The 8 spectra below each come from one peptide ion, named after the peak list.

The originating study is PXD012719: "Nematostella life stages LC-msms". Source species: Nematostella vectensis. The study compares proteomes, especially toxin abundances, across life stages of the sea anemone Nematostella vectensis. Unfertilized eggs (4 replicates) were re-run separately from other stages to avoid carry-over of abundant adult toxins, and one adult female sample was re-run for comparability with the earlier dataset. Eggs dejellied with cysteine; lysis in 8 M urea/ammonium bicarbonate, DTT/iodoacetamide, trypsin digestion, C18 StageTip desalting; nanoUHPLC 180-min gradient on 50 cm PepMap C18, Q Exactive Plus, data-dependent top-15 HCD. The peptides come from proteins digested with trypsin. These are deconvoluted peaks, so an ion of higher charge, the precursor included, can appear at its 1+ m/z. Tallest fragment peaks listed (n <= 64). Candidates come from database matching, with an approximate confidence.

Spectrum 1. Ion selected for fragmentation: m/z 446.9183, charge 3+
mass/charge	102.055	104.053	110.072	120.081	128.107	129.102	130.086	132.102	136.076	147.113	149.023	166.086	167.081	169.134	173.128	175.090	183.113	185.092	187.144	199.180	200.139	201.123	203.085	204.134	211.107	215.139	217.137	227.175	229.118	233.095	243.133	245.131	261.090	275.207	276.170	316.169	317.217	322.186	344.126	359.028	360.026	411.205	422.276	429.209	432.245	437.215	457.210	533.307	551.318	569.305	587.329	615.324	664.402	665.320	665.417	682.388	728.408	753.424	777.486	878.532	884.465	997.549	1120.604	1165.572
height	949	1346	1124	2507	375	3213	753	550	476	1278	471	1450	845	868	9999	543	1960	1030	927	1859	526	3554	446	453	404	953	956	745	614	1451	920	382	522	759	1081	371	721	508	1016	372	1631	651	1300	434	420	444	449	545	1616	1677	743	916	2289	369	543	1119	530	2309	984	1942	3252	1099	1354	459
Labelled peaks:
| m/z | ion |
|---|---|
| 102.055 | imm E |
| 104.053 | imm M |
| 120.081 | imm F |
| 129.102 | y1-H2O |
| 130.086 | y1-NH3 |
| 147.113 | y1 |
| 173.128 | a2 |
| 183.113 | b2-H2O |
| 187.144 | int. TI-CO |
| 199.180 | int. IL-CO |
| 201.123 | b2 |
| 215.139 | int. TI |
| 227.175 | int. IL |
| 233.095 | int. MT |
| 243.133 | int. LE |
| 261.090 | int. EM |
| 275.207 | y2 |
| 276.170 | int. FK |
| 422.276 | y3 |
| 533.307 | y4-H2O |
| 551.318 | y4 |
| 664.402 | y5 |
| 777.486 | y6 |
| 878.532 | y7 |
| 1120.604 | y9-H2O |
Candidates, best first: {"SLEMTILEFKK": 0.99}
PTMs: none
Calculated mass: 1337.7265 Da
Precursor error: +4.9 ppm
Protein's organism: Nematostella vectensis

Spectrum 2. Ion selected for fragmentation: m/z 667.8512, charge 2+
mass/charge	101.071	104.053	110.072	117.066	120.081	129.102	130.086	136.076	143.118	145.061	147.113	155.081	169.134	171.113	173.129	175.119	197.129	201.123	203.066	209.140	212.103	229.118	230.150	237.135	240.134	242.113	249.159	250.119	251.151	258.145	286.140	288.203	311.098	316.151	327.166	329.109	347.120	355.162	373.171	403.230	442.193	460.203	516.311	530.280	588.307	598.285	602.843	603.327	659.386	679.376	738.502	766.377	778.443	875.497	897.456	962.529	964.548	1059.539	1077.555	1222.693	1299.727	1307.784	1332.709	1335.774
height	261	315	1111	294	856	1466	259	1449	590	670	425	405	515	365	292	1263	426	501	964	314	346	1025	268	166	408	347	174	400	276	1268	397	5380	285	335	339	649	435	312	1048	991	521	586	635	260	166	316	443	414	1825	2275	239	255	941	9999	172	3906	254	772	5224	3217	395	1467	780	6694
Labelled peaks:
| m/z | ion |
|---|---|
| 117.066 | a2 |
| 136.076 | imm Y |
| 143.118 | int. GI-CO |
| 145.061 | b2 |
| 169.134 | int. PV-CO |
| 171.113 | int. GI |
| 175.119 | y1 |
| 197.129 | int. PV |
| 201.123 | int. ID-CO |
| 203.066 | int. DS |
| 229.118 | int. ID |
| 230.150 | a3 |
| 240.134 | b3-H2O |
| 258.145 | b3 |
| 286.140 | int. GID |
| 288.203 | y2 |
| 316.151 | int. IDS |
| 355.162 | b4-H2O |
| 373.171 | b4 |
| 403.230 | y3 |
| 442.193 | b5-H2O |
| 460.203 | b5 |
| 516.311 | y4 |
| 530.280 | y9-H2O++ |
| 679.376 | y5 |
| 778.443 | y6 |
| 875.497 | y7 |
| 962.529 | y8 |
| 1059.539 | y9-H2O |
| 1077.555 | y9 |
Candidates, best first: {"SGIDSPVYIDLR": 0.99}
PTMs: none
Calculated mass: 1333.6878 Da
Precursor error: +0.0 ppm
Protein's organism: Nematostella vectensis

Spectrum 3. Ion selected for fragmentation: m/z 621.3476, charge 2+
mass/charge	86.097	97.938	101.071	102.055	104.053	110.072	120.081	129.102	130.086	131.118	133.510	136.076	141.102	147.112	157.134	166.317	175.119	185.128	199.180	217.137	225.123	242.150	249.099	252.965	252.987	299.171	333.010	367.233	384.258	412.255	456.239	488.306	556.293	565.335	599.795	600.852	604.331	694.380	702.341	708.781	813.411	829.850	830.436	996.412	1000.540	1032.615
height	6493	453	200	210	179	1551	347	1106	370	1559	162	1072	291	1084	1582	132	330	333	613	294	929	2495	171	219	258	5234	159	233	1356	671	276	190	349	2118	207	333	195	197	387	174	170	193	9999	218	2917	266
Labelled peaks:
| m/z | ion |
|---|---|
| 86.097 | imm L/I |
| 101.071 | imm Q |
| 104.053 | imm M |
| 129.102 | y1-H2O |
| 130.086 | y1-NH3 |
| 147.112 | y1 |
| 225.123 | b2-NH3 |
| 242.150 | b2 |
| 299.171 | b3 |
| 384.258 | a4 |
| 412.255 | b4 |
| 456.239 | int. PAMR |
| 556.293 | y10-NH3++ |
| 813.411 | y7-NH3 |
| 830.436 | y7 |
| 1000.540 | y9 |
Candidates, best first: {"LQGLPAMRPMK": 0.90}
PTMs: none
Calculated mass: 1240.6784 Da
Precursor error: +1.8 ppm
Protein's organism: Nematostella vectensis

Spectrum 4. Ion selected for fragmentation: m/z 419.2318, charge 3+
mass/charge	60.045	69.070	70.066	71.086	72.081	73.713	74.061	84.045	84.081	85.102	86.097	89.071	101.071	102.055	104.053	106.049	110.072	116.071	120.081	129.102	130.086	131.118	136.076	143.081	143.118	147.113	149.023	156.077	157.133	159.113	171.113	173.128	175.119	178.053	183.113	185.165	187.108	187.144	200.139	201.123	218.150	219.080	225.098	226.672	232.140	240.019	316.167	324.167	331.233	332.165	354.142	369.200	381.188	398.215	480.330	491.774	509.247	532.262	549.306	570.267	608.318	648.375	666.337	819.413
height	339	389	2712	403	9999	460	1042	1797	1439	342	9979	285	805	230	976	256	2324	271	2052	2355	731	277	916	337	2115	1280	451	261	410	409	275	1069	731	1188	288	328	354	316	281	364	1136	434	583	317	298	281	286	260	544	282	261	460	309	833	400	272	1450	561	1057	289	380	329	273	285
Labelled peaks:
| m/z | ion |
|---|---|
| 60.045 | imm S |
| 72.081 | imm V |
| 74.061 | y1++ |
| 84.045 | imm Q-NH3 |
| 84.081 | imm K-NH3 |
| 86.097 | imm L/I |
| 101.071 | imm Q |
| 104.053 | imm M |
| 110.072 | imm H |
| 129.102 | y1-H2O |
| 130.086 | y1-NH3 |
| 147.113 | y1 |
| 159.113 | int. SV-CO |
| 187.108 | int. SV |
| 200.139 | y2-H2O |
| 201.123 | y2-NH3 |
| 218.150 | y2 |
| 219.080 | int. SM |
| 225.098 | b2 |
| 316.167 | int. MIA |
| 324.167 | b3 |
| 331.233 | y3 |
| 332.165 | int. SMI |
| 381.188 | b4 |
| 509.247 | b5 |
| 549.306 | y5 |
| 608.318 | b6 |
| 648.375 | y6 |
Candidates, best first: {"HSVGQVVSMIAK": 0.99}
PTMs: none
Calculated mass: 1254.6754 Da
Precursor error: -1.5 ppm
Protein's organism: Nematostella vectensis

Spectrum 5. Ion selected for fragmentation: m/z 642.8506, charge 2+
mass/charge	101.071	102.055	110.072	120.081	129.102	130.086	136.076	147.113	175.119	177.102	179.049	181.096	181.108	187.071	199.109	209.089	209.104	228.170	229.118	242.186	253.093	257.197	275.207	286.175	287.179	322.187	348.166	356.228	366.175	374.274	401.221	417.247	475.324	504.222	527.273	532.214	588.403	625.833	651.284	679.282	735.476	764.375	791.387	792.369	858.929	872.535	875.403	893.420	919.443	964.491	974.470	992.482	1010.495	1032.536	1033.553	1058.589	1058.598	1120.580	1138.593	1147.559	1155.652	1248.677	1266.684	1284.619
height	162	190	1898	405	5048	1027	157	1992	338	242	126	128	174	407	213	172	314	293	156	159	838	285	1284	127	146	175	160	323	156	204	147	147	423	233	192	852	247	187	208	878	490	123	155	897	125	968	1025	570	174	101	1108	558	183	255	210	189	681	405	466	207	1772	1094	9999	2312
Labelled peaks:
| m/z | ion |
|---|---|
| 102.055 | a1 |
| 110.072 | imm H |
| 120.081 | imm F |
| 129.102 | y1-H2O |
| 130.086 | y1-NH3 |
| 147.113 | y1 |
| 199.109 | a2 |
| 209.089 | b2-H2O |
| 257.197 | y2-H2O |
| 275.207 | y2 |
| 374.274 | y3 |
| 475.324 | y4 |
| 532.214 | b5-H2O |
| 588.403 | y5 |
| 679.282 | b6-H2O |
| 735.476 | y6 |
| 792.369 | b7-H2O |
| 872.535 | y7 |
| 893.420 | b8-H2O |
| 992.482 | b9-H2O |
| 1010.495 | b9 |
| 1058.598 | y9 |
| 1120.580 | b10-H2O |
| 1138.593 | b10 |
| 1155.652 | y10 |
Candidates, best first: {"EPGEHFLTVKK": 0.99}
PTMs: none
Calculated mass: 1283.6874 Da
Precursor error: -0.6 ppm
Protein's organism: Nematostella vectensis

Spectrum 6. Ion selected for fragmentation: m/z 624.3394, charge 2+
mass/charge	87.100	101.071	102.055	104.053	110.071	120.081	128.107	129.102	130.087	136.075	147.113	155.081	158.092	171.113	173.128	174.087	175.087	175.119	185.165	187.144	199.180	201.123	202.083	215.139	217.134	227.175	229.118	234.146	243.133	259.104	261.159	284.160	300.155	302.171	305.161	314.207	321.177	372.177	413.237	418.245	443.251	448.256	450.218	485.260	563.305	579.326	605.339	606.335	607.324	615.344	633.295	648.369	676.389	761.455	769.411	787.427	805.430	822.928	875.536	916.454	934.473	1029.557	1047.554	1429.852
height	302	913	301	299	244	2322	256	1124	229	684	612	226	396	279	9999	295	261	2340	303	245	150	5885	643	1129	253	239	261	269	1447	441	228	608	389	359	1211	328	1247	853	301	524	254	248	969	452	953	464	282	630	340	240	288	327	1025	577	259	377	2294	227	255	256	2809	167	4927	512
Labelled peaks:
| m/z | ion |
|---|---|
| 102.055 | imm E |
| 129.102 | y1-H2O |
| 130.087 | y1-NH3 |
| 147.113 | y1 |
| 173.128 | a2 |
| 199.180 | int. LI-CO |
| 201.123 | b2 |
| 215.139 | int. IE-CO |
| 227.175 | int. LI |
| 234.146 | y2 |
| 243.133 | int. IE |
| 314.207 | b3 |
| 321.177 | y3 |
| 372.177 | int. IEE |
| 443.251 | b4 |
| 450.218 | y4 |
| 485.260 | int. IEEL |
| 563.305 | y5 |
| 676.389 | y6 |
| 787.427 | y7-H2O |
| 805.430 | y7 |
| 916.454 | y8-H2O |
| 934.473 | y8 |
| 1047.554 | y9 |
Candidates, best first: {"TVIEELIESSK": 0.99}
PTMs: none
Calculated mass: 1246.6656 Da
Precursor error: -1.1 ppm
Protein's organism: Nematostella vectensis

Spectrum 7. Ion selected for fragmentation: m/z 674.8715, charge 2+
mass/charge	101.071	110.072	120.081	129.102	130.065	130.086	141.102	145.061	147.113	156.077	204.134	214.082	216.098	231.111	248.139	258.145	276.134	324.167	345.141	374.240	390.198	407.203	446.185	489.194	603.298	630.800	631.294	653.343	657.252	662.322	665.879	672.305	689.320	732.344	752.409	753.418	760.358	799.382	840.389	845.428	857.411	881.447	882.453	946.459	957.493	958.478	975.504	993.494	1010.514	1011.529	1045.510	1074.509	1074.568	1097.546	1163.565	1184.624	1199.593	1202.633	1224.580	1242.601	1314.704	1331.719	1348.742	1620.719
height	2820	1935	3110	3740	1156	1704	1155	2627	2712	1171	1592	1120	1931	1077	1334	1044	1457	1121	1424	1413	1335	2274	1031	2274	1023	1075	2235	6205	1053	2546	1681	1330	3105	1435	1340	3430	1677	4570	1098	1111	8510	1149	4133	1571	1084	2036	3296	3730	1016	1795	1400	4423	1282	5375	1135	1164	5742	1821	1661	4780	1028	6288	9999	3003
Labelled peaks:
| m/z | ion |
|---|---|
| 101.071 | a1 |
| 120.081 | imm F |
| 129.102 | y1-H2O |
| 130.086 | y1-NH3 |
| 147.113 | y1 |
| 248.139 | a2 |
| 258.145 | y2-NH3 |
| 276.134 | b2 |
| 374.240 | y3 |
| 957.493 | b8-H2O |
| 958.478 | b8-NH3 |
| 975.504 | b8 |
| 1074.568 | b9 |
| 1184.624 | b10-H2O |
| 1202.633 | b10 |
| 1348.742 | parent |
Candidates, best first: {"QFLFRPADVQK": 0.90}
PTMs: none
Calculated mass: 1347.7299 Da
Precursor error: -1.1 ppm
Protein's organism: Nematostella vectensis

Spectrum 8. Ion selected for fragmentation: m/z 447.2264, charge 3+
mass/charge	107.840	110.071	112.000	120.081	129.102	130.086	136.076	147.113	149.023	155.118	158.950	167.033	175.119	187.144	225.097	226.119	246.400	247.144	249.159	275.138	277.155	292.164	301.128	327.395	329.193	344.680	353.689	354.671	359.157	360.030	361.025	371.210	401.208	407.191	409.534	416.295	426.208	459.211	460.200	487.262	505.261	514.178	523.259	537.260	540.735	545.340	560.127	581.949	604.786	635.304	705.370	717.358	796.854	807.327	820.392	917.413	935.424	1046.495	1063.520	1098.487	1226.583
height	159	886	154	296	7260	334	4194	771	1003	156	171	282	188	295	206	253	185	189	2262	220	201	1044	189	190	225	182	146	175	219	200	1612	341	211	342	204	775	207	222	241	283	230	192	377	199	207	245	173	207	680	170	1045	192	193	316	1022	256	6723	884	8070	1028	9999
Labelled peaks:
| m/z | ion |
|---|---|
| 129.102 | y1-H2O |
| 130.086 | y1-NH3 |
| 136.076 | imm Y |
| 147.113 | y1 |
| 249.159 | a2 |
| 277.155 | b2 |
| 292.164 | int. YK |
| 359.157 | int. KDD |
| 407.191 | int. YKD |
| 409.534 | y9+++ |
| 416.295 | y3 |
| 459.211 | y7-H2O++ |
| 523.259 | y8-H2O++ |
| 545.340 | y4 |
| 604.786 | y9-H2O++ |
| 635.304 | b5 |
| 705.370 | y5 |
| 820.392 | y6 |
| 917.413 | y7-H2O |
| 935.424 | y7 |
| 1046.495 | y8-NH3 |
| 1063.520 | y8 |
| 1226.583 | y9 |
Candidates, best first: {"IYKDDC(+57.02)ELRK": 0.99}
PTMs: carbamidomethylation on C6
Calculated mass: 1338.6602 Da
Precursor error: -2.1 ppm
Protein's organism: Nematostella vectensis